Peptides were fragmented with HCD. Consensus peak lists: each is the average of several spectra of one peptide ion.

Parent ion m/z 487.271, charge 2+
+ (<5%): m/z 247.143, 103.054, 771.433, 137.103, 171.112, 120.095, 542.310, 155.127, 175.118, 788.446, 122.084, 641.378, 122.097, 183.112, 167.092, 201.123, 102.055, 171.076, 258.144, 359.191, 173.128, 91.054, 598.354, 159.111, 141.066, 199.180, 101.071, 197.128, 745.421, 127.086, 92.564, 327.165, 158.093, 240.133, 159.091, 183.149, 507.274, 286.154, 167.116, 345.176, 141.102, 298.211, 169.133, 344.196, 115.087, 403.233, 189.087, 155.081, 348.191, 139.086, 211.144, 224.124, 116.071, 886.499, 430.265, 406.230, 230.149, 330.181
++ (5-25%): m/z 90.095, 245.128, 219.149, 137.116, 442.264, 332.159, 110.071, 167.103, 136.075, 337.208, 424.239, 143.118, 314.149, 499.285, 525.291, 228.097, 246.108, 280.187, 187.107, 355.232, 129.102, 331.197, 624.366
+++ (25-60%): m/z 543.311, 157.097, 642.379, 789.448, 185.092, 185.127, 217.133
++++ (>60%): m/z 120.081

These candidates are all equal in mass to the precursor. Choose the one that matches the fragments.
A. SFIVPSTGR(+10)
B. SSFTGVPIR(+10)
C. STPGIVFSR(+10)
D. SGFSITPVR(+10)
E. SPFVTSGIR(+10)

E, which is SPFVTSGIR(+10).

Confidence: confident, 99%
Ion assignments:
- immonium F, 120.08
- int. GI-CO, 143.12
- a(2), 157.10
- y(1)-H2O, 167.12
- int. TS-H2O, 171.08
- int. GI, 171.11
- int. VT-CO, 173.13
- int. VT-H2O, 183.11
- b(2), 185.09
- y(1), 185.13
- int. TS, 189.09
- int. VT, 201.12
- int. PF-CO, 217.13
- int. FV-CO, 219.15
- int. TSG-H2O, 228.10
- int. SGI-H2O, 240.13
- int. PF, 245.13
- int. TSG, 246.11
- int. FV, 247.14
- int. SGI, 258.14
- y(2), 298.21
- b(3)-H2O, 314.15
- int. FVT-H2O, 330.18
- b(3), 332.16
- int. PFV, 344.20
- int. VTSG, 345.18
- int. FVT, 348.19
- y(3), 355.23
- int. TSGI, 359.19
- y(4), 442.26
- y(5), 543.31
- y(6)-H2O, 624.37
- y(6), 642.38
- y(7), 789.45
- y(8), 886.50